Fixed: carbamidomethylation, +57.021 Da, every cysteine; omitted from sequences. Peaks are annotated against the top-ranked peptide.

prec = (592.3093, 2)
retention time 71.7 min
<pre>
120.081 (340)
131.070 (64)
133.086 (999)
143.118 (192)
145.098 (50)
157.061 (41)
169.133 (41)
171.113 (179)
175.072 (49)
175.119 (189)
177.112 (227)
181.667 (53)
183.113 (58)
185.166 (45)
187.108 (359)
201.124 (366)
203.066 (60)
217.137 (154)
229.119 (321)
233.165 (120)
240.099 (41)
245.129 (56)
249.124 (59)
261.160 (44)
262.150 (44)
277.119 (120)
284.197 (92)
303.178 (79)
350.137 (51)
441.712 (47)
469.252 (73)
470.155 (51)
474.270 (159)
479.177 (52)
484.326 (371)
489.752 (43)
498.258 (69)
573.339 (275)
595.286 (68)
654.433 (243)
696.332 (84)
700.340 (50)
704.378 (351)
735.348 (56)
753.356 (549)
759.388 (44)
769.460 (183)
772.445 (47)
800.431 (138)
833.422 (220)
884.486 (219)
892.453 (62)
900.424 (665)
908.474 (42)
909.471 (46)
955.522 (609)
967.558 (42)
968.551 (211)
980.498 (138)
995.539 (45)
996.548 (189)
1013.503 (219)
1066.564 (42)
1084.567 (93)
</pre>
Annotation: 175.119: y1 | 303.178: y2 | 595.286: y4 | 696.332: y5 | 753.356: y6 | 900.424: y7 | 1013.503: y8 | 171.113: b2 | 284.197: b3 | 735.348: y6-H2O | 441.712: y7-H2O++ | 143.118: a2 | 120.081: imm. F
Peptide call: AVIFGTYEQR - secure, 99%
Mods: none
Elemental formula: C54H82N14O16
Monoisotopic mass: 1182.6033 Da
Error: +0.6 ppm
Matched intensity: 27%
Backbone bonds with an ion: 7 of 9
From protein: UPF0098 protein Rv2140c (Rv2140c, P9WFN1)
Location: 167-176
Protein's organism: Mycobacterium tuberculosis
Neutral mass: 1182.604 Da
Order taken from the database: A1-V2, Y7-E8
Another precursor seems to contribute: SDFEMVEVAR/2 at m/z 591.78, with 203.066: b2 | 350.137: b3 | 474.270: y4 | 479.177: b4 | 573.339: y5 | 704.378: y6 | 833.422: y7

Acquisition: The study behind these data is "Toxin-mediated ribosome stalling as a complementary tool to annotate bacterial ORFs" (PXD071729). The sample comes from Mycobacterium tuberculosis H37Rv. Proteins were cut into peptides with trypsin. Which instrument? Orbitrap Eclipse.